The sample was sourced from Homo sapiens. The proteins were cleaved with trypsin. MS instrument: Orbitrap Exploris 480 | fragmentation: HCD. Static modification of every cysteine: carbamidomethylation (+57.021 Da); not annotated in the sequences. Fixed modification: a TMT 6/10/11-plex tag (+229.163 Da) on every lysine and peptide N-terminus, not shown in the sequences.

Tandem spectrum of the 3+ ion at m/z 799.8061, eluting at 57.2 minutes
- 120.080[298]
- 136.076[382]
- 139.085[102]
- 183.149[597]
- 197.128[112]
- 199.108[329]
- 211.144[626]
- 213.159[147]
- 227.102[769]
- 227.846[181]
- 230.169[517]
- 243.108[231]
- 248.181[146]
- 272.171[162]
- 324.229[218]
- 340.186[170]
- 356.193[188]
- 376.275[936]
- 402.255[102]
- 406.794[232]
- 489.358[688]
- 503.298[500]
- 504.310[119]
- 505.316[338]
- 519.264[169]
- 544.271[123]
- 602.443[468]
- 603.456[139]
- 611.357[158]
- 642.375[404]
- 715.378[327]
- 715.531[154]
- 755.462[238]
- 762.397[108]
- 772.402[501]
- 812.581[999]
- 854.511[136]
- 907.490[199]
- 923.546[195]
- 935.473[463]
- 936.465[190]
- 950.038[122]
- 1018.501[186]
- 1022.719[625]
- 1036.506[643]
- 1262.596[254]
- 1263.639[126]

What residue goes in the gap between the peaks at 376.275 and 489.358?
Measured gap 113.083 versus residue mass 113.084: a match to leucine or isoleucine (L/I).

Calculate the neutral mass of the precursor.
2396.396 Da, obtained as 3 × (m/z − 1.00728).

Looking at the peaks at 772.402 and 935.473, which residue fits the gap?
The difference is 163.071, which corresponds to tyrosine (Y), residue mass 163.063.

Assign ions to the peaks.
imm. Y at 136.076, int LP-28 at 183.149, int TP at 199.108, int LP at 211.144, int PE at 227.102, intact tag at 230.169, int LPL at 324.229, int PEL at 340.186, y1 at 376.275, b2 at 402.255, y5^2+ at 406.794, y2 at 489.358, b3 at 503.298, y3 at 602.443, b5 at 715.378, y4 at 715.531, b6 at 772.402, y5 at 812.581, b7 at 935.473, b8-18 at 1018.501, y7 at 1022.719, b8 at 1036.506, b10 at 1262.596

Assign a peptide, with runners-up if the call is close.
#1 ATTPDGYTPELPLPLIIK (prob. 0.99)

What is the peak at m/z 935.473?
m/z 935.473 is b7: the first 7 residues (ATTPDGY), charge 1+.

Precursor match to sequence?
m/z (calc) = 799.8064; error = -0.3 ppm.

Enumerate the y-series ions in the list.
y1, y2, y3, y4, y5 and y7.